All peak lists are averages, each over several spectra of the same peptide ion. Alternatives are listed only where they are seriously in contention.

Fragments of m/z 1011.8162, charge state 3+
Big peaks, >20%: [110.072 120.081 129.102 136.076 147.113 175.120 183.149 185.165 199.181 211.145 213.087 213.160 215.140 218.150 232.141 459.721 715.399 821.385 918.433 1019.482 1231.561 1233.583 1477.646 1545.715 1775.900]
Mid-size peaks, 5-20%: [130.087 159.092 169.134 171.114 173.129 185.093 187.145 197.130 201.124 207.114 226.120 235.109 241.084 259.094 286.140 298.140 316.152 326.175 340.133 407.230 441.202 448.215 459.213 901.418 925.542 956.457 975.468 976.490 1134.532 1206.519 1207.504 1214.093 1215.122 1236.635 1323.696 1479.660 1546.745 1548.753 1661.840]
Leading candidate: FSGDSLGDLYELTGVLLPDTPPFETDGR with a sodium ion in place of a proton (+21.982 Da); the site is not settled
Match confidence: 90%
Organism: Escherichia coli
Annotated peaks: 120.081 (imm. F), 136.076 (imm. Y), 171.114 (internal LG), 173.129 (internal SL-CO), 175.120 (y1), 183.149 (internal LP-CO), 185.093 (internal PD-CO), 185.165 (internal VL-CO), 187.145 (internal LT-CO), 197.130 (internal LT-H2O), 201.124 (internal SL), 207.114 (a2), 211.145 (internal LP), 213.087 (internal PD), 213.160 (internal VL), 215.140 (internal LT), 232.141 (y2), 235.109 (b2), 298.140 (internal DSL-H2O), 316.152 (internal DSL), 326.175 (internal LPD), 448.215 (y4), 459.721 (y8++), 821.385 (y7), 901.418 (y8-NH3), 918.433 (y8), 1019.482 (y9), 1214.093 (y22++), 1231.561 (y11), 1477.646 (b14)

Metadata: This one is from Escherichia coli. Peptide fragmentation: HCD.